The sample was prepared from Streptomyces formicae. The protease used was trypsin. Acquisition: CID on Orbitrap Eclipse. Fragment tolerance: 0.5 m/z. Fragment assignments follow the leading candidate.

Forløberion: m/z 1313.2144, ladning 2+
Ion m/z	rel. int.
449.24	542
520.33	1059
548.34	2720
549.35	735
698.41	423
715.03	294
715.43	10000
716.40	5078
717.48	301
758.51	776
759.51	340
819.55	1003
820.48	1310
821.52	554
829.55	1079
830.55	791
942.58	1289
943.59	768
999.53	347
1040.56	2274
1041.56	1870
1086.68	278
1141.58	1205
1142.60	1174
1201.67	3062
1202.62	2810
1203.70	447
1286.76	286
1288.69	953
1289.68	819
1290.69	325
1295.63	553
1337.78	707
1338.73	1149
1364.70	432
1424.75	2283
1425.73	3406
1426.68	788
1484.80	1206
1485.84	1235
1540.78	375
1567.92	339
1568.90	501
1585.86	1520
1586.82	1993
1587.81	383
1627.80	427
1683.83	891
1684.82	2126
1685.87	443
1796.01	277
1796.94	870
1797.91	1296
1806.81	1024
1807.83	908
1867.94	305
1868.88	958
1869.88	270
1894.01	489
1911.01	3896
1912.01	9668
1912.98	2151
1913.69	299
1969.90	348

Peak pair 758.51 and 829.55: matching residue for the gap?
The separation is 71.04, consistent with alanine (A) at residue mass 71.04.

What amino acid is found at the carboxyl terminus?
R (arginine).

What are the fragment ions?
- y6, 715.43
- y9 +PLD, 1040.56
- y10 +T, 1141.58
- y12 +PV, 1337.78
- y13 +S, 1424.75
- y16 +GSD, 1683.83
- y17 +L, 1796.94
- y18 +A, 1867.94
- b2 +(tmtpro)-SG, 449.24
- b3 +V, 548.34
- b5 +PL, 758.51
- b6 +A, 829.55
- b7 +L, 942.58
- b8 +G, 999.53
- b9 +S, 1086.68
- b10 +D, 1201.67
- b11 +S, 1288.69
- b13 +PV, 1484.80
- b14 +T, 1585.86
- b16 +PL, 1796.01
- b17 +D, 1911.01
- y6-NH3, 698.41
- b14-H2O, 1567.92
- b17-NH3, 1894.01
- a3, 520.33
- b3 isotope, 549.35
- y6 isotope, 716.40
- b5 isotope, 759.51
- y9 isotope, 1041.56
- b10 isotope, 1202.62
- b11 isotope, 1289.68
- b13 isotope, 1485.84

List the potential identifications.
#1 (tmtpro)-SGVPLALGSDSPVTPLDPWGTVR [99%]

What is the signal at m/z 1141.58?
The peak at m/z 1141.58 comes from y10, that is, the last 10 residues (TPLDPWGTVR), charge 1+.

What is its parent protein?
Exoenzymes regulatory protein AepA in lipid-linked oligosaccharide synthesis cluster (KY5_1166c, A0A291Q3Y6), residues 427 to 449.